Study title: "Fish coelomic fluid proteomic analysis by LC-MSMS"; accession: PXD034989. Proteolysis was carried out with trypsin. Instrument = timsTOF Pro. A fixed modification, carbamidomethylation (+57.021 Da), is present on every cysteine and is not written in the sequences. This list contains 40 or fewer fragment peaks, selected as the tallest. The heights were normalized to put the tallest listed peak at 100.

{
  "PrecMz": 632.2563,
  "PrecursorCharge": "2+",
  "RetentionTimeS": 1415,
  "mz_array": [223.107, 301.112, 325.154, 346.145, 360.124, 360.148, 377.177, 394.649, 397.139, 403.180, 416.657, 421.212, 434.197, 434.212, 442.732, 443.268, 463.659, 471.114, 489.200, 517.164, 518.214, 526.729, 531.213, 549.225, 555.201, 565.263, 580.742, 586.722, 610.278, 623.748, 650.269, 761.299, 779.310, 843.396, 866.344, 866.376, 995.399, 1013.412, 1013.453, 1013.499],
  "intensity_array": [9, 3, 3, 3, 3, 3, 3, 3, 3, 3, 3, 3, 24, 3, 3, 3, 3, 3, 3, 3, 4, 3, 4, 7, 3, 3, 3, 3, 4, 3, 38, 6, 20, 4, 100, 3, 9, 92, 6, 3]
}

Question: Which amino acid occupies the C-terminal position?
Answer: R, that is, arginine.

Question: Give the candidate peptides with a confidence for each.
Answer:
1) SYFSETDGSDR - secure, 99%

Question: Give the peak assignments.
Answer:
m/z 223.107: a2
m/z 360.148: y3-NH3
m/z 377.177: y3
m/z 434.197: y4
m/z 531.213: y5-H2O
m/z 549.225: y5
m/z 623.748: parent-NH3++
m/z 650.269: y6
m/z 761.299: y7-H2O
m/z 779.310: y7
m/z 866.344: y8
m/z 995.399: y9-H2O
m/z 1013.412: y9

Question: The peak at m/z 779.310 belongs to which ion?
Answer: m/z 779.310 is y7: the last 7 residues (ETDGSDR), charge 1+.